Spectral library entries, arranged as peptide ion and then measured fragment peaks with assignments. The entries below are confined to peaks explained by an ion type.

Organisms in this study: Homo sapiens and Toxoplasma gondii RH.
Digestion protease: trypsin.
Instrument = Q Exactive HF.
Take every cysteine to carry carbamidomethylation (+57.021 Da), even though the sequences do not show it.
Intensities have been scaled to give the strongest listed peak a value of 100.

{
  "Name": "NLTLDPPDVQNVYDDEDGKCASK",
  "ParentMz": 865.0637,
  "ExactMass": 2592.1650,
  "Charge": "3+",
  "mz_values": [200.140, 228.135, 311.172, 329.182, 465.212, 539.275, 650.327, 765.354, 894.400, 947.468, 970.426, 1009.430, 1018.949, 1124.464, 1287.509, 1386.579, 1500.625],
  "intensity_values": [5, 4, 6, 3, 5, 3, 13, 6, 8, 8, 11, 22, 100, 12, 33, 19, 11],
  "assignment": ["a2", "b2", "b3-H2O", "b3", "y4", "b5-H2O", "y6", "y7", "y8", "b9-H2O", "y17^2+", "y9", "y18^2+", "y10", "y11", "y12", "y13"]
}
Match confidence: confident

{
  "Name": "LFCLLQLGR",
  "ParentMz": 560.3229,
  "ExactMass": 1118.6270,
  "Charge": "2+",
  "mz_values": [120.081, 175.119, 233.165, 246.128, 261.160, 274.123, 308.107, 345.225, 387.204, 421.192, 456.257, 473.284, 515.265, 586.371, 699.452, 842.460, 859.483, 1006.555],
  "intensity_values": [5, 2, 6, 3, 1, 2, 1, 2, 2, 5, 1, 8, 1, 24, 33, 2, 100, 15],
  "assignment": ["immonium F", "y1", "a2", "internal-CL-CO", "b2", "internal-CL", "internal-FC", "y3", "internal-CLL", "b3", "y4-NH3", "y4", "internal-CLLQ", "y5", "y6", "y7-NH3", "y7", "y8"]
}
Match confidence: confident

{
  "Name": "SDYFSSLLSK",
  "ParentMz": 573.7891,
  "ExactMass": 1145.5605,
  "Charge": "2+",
  "mz_values": [120.081, 129.103, 130.087, 136.076, 147.113, 173.129, 201.123, 203.067, 234.145, 270.146, 288.156, 347.229, 366.129, 401.241, 460.317, 547.350, 616.366, 634.378, 763.432, 781.447, 944.510],
  "intensity_values": [24, 9, 5, 29, 7, 4, 5, 5, 9, 6, 6, 13, 6, 4, 5, 19, 4, 100, 7, 95, 42],
  "assignment": ["immonium F", "y1-H2O", "y1-NH3", "immonium Y", "y1", "internal-SL-CO", "internal-SL", "b2", "y2", "internal-SSL-H2O", "internal-SSL", "y3", "b3", "internal-SSLL", "y4", "y5", "y6-H2O", "y6", "y7-H2O", "y7", "y8"]
}
Match confidence: confident